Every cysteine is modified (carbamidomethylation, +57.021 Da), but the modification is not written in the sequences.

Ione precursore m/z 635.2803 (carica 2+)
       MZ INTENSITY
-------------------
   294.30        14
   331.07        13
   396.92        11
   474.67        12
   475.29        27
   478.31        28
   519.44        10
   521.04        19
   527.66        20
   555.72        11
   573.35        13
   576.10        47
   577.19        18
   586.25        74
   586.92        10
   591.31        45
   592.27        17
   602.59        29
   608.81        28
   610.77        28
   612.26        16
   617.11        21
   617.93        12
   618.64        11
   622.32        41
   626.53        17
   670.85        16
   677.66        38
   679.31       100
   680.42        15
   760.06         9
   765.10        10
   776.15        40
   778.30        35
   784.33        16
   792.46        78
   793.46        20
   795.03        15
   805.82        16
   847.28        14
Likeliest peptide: DTNFIGFT[Phospho]FK
Confidence: very high
Could also be: none
Chemical formula: C57H81N12O19P; Cleavages seen: 5 of 9; Precursor neutral mass: 1268.546 Da
Assigned peaks: [(294.30, "y2"), (396.92, "y6++"), (475.29, "y3"), (478.31, "b4"), (573.35, "b5-H2O"), (586.25, "parent-H3PO4++"), (591.31, "b5"), (592.27, "b5 isotope"), (622.32, "y4"), (626.53, "parent-H2O++"), (679.31, "y5"), (680.42, "y5 isotope"), (792.46, "y6"), (793.46, "y6 isotope")]

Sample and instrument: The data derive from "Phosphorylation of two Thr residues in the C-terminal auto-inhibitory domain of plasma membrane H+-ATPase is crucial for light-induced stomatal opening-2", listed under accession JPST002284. The specimen is from Arabidopsis thaliana. Sample conditions: material: guard cell protoplasts; extract: phosphopeptide enrichment (HAMMOC titania). Proteins were digested with trypsin. The mass spectrometer used for acquisition was LTQ Orbitrap. The fragment scans are low resolution (about ±0.5 m/z).